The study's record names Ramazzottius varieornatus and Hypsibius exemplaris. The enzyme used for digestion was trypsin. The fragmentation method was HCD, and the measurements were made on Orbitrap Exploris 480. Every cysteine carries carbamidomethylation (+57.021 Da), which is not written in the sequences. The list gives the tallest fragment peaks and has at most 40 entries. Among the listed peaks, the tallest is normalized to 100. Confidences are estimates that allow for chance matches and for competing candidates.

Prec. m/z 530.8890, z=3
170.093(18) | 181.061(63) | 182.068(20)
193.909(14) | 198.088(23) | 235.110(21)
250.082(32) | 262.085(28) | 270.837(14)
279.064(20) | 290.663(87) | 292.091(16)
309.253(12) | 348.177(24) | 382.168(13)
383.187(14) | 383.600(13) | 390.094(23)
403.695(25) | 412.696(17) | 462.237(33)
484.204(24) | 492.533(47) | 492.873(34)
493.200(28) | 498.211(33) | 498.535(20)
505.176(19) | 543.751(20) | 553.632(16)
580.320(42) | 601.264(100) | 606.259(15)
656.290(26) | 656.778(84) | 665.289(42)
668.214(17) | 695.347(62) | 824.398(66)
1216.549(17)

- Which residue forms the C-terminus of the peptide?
  Lysine (K)

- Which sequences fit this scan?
  NM(ox)QDM(diox)VEDYRNK, 0.90

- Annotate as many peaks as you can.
  198.09 b2-CH4SO, 262.09 b2, 279.06 DM(diox) internal, 290.66 y4 2+, 348.18 y5 2+, 403.70 y6-H2O 2+, 412.70 y6 2+, 462.24 y7 2+, 492.87 y11 3+, 505.18 b4, 543.75 y8 2+, 580.32 y4, 601.26 y9 2+, 656.29 y10-H2O 2+, 656.78 y10-NH3 2+, 665.29 y10 2+, 668.21 b5, 695.35 y5, 824.40 y6